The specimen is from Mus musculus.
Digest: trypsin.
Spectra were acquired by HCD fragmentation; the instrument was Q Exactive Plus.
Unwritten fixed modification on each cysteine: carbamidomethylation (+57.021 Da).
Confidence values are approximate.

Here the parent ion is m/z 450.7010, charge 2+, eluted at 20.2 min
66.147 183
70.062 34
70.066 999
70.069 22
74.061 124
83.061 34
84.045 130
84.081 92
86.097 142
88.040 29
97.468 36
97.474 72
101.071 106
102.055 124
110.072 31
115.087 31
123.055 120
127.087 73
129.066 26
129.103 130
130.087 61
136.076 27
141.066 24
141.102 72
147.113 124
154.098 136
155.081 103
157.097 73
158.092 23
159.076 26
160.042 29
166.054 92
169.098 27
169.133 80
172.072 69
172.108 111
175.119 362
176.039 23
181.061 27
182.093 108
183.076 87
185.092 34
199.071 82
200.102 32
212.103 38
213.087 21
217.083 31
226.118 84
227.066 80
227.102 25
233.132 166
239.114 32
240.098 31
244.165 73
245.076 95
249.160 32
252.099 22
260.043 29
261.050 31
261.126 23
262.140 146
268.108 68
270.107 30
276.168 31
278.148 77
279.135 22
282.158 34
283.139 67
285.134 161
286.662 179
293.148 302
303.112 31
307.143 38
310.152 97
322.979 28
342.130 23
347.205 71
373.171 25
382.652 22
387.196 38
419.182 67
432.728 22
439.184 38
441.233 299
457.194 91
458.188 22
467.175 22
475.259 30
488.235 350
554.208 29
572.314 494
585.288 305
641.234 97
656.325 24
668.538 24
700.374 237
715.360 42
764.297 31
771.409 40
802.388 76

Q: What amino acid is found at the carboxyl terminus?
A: That is lysine (K).

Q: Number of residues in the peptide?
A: Length: 8 residues.

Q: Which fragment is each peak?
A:
70.066 → imm. P
84.045 → imm. E-H2O
84.081 → imm. K-NH3
88.040 → imm. D
102.055 → a1
129.103 → y1-H2O
130.087 → y1-NH3
147.113 → y1
217.083 → a2
227.066 → b2-H2O
245.076 → b2
262.140 → y2
293.148 → y5++
342.130 → internal PED
373.171 → y3-H2O
439.184 → internal PPED
488.235 → y4
585.288 → y5
656.325 → y6

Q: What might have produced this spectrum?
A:
* EDAPPEDK [0.95]
Further peaks fit a co-eluting peptide: QAGAPQATR [z=2] - y1 175.119, b2 200.102, y2 276.168, y3 347.205, y4 475.259, y5 572.314, y7 700.374, y8 771.409